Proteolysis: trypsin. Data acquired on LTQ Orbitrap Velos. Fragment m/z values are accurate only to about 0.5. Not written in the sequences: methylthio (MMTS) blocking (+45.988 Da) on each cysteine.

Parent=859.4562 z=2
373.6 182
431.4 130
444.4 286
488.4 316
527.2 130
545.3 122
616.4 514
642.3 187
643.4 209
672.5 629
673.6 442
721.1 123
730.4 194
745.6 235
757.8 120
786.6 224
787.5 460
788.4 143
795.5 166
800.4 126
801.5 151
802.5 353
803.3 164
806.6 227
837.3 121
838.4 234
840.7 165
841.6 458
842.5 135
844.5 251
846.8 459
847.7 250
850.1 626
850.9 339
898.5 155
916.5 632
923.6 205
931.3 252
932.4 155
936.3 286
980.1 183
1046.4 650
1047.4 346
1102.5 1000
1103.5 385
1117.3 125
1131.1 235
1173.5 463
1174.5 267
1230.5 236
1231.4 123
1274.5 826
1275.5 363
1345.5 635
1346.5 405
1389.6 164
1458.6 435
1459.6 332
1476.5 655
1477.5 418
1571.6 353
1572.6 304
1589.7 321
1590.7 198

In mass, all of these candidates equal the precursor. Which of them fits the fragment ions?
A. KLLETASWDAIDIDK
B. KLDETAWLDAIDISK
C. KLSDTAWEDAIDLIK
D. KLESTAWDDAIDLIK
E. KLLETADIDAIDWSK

KLSDTAWEDAIDLIK, listed as C. Looking at matched b and y ions, we get 7 for A, 7 for B, 25 for C, 17 for D and 5 for E.

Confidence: very high, 99%
Peak identities: y9 (1102.5); y11 (1274.5); y13 (1476.5); b9 (1046.4); b12 (1345.5); y8 (916.5); y6 (672.5); precursor-H2O²⁺ (850.1); y10 (1173.5); y7 (787.5); b13 (1458.6); y13+i (1477.5); b12+i (1346.5); y9+i (1103.5); y11+i (1275.5); b14 (1571.6); b9+i (1047.4); b13+i (1459.6); y14 (1589.7); b14+i (1572.6); y10+i (1174.5); b8 (931.3); b11 (1230.5); y14+i (1590.7); y14²⁺ (795.5); y12 (1389.6); b8+i (932.4); y8-H2O (898.5); y7+i (788.4); b5-H2O (527.2); b10 (1117.3); b11+i (1231.4); b5 (545.3)